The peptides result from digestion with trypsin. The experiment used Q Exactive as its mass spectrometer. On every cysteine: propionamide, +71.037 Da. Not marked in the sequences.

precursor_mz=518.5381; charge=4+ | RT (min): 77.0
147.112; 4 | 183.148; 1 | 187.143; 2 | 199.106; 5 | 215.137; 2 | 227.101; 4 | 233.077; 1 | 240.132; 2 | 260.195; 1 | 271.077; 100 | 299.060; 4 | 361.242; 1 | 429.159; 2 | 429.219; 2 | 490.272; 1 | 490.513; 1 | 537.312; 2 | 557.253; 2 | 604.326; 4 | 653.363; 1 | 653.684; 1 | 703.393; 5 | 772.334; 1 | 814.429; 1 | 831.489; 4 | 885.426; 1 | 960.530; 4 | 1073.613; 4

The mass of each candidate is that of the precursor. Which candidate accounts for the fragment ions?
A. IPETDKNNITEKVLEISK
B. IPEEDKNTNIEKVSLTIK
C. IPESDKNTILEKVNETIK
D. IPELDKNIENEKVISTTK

Candidate C: IPESDKNTILEKVNETIK. Match counts for b and y ions: 2 for A, 4 for B, 10 for C and 2 for D.

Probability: 0.99
Annotation: 703.393 y6, 147.112 y1, 831.489 y7, 604.326 y5, 1073.613 y9, 960.530 y8, 537.312 y9(2+), 260.195 y2, 361.242 y3, 885.426 b8, 183.148 a2